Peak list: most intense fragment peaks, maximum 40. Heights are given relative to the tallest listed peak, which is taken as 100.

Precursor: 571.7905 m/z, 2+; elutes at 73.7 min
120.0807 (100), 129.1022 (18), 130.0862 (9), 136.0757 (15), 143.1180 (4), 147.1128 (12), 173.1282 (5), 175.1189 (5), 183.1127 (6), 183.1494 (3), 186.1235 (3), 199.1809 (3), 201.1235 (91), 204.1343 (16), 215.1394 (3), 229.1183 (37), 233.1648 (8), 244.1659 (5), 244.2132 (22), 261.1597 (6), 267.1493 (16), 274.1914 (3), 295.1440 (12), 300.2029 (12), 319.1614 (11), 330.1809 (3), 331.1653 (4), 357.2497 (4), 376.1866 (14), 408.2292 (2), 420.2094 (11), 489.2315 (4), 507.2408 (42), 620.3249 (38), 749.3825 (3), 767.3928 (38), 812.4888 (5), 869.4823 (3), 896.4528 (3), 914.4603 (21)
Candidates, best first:
1. DLFFISTDGK, probability 99%
Precursor error: +0.8 ppm
Backbone bonds with an ion: 8 of 9
Protein match: Protein kinase domain containing protein (EHI_119930, C4M987)
Residues: 233-242
Annotation:
- 120.0807: Imm-F
- 129.1022: y1-H2O
- 130.0862: y1-NH3
- 147.1128: y1
- 186.1235: y2-H2O
- 201.1235: a2
- 204.1343: y2
- 229.1183: b2
- 233.1648: int(LF-CO)
- 261.1597: int(LF)
- 267.1493: int(FF-CO)
- 295.1440: int(FF)
- 319.1614: y3
- 376.1866: b3
- 408.2292: int(LFF)
- 420.2094: y4
- 489.2315: y5-H2O
- 507.2408: y5
- 620.3249: y6
- 749.3825: y7-H2O
- 767.3928: y7
- 896.4528: y8-H2O
- 914.4603: y8

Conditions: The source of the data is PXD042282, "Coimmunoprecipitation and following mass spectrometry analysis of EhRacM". Sample species: Entamoeba histolytica HM-1:IMSS. Recorded for this sample: strain: HM-1:IMSS; material: trophozoites; genotype: empty vector (pEhEx-HA mock); treatment: DSP crosslinking; medium: BIS medium; extract: anti-HA co-immunoprecipitation eluate. The protein sample was treated with trypsin for digestion. Acquired on Orbitrap Fusion Lumos.